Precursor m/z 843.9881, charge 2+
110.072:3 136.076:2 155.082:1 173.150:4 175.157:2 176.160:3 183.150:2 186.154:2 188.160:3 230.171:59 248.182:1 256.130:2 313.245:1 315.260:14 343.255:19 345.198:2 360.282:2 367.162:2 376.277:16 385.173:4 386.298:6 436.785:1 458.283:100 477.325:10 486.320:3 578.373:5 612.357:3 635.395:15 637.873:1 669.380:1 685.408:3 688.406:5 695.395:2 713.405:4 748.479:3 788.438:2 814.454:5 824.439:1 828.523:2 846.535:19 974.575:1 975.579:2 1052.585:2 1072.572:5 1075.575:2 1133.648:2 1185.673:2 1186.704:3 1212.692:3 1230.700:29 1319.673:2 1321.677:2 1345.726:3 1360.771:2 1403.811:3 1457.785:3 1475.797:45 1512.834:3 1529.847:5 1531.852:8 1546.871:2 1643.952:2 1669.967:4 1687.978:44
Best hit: (tmt)-LDPGTEPLGTTK(tmt) 0.99
Modified residues: a TMT 6/10/11-plex tag on the N-terminus and a TMT 6/10/11-plex tag on K12 | Formula: C69[13C]8H129N15[15N]2O24 | Monoisotopic mass: 1685.9605 Da | Mass error: +0.7 ppm | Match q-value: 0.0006 | Protein: Testis-expressed protein 264 (TEX264, Q9Y6I9) | Organism: Homo sapiens | Order taken from the database: P3-G4, E6-P7
Marked peaks: 376.277 is y1; 477.325 is y2; 578.373 is y3; 635.395 is y4; 748.479 is y5; 974.575 is y7; 343.255 is b1; 458.283 is b2; 612.357 is b4; 713.405 is b5; 1052.585 is b8; 695.395 is b5-H2O; 824.439 is b6-H2O; 315.260 is a1; 685.408 is a5; 256.130 is internal PGT; 385.173 is internal PGTE; 230.171 is whole tag

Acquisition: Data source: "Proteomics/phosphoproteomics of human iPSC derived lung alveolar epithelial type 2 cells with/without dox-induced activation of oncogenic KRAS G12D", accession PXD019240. The sample was sourced from Homo sapiens. Sample conditions: strain: iPSC line with NKX2-1 GFP and SFTPC tdTomato reporters; material: iPSC-derived alveolar epithelial type 2 cells; genotype: doxycycline-inducible KRAS G12D in AAVS1; extract: whole proteome; tmt mix: doxycycline vs vehicle. The protease used was trypsin. These spectra were measured on Q Exactive HF-X. The software merged each recognised isotope cluster into one peak at charge 1.